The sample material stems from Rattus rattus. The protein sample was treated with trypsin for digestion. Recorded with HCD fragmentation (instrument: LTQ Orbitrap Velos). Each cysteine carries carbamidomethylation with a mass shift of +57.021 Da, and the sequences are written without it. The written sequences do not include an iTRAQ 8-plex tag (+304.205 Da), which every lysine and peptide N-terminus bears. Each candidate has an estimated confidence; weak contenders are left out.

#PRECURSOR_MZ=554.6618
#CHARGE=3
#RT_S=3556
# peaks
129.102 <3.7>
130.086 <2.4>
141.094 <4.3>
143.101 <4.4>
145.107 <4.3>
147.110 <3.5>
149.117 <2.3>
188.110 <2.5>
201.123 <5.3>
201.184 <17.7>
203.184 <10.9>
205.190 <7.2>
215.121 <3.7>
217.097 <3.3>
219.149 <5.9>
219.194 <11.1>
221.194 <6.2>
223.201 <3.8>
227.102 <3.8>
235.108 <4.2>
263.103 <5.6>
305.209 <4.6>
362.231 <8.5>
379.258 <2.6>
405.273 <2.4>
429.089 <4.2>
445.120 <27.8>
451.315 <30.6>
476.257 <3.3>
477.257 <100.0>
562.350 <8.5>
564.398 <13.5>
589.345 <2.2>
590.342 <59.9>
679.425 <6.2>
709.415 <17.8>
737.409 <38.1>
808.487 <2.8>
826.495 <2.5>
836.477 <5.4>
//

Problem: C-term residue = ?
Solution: K, that is, lysine.

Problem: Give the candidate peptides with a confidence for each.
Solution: GDLFVFDLK
Confidence: almost certain, 99%

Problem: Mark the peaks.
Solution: 235.108 (FD-CO internal), 263.103 (FD internal), 305.209 (tag ion), 362.231 (b1), 451.315 (y1), 477.257 (b2), 562.350 (a3), 564.398 (y2), 590.342 (b3), 679.425 (y3), 709.415 (a4), 737.409 (b4), 808.487 (y4-H2O), 826.495 (y4), 836.477 (b5)

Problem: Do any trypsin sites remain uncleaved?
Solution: No.

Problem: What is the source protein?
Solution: Beta-mannosidase (Manba, Q4FZV0, Rattus norvegicus), residues 812 to 820.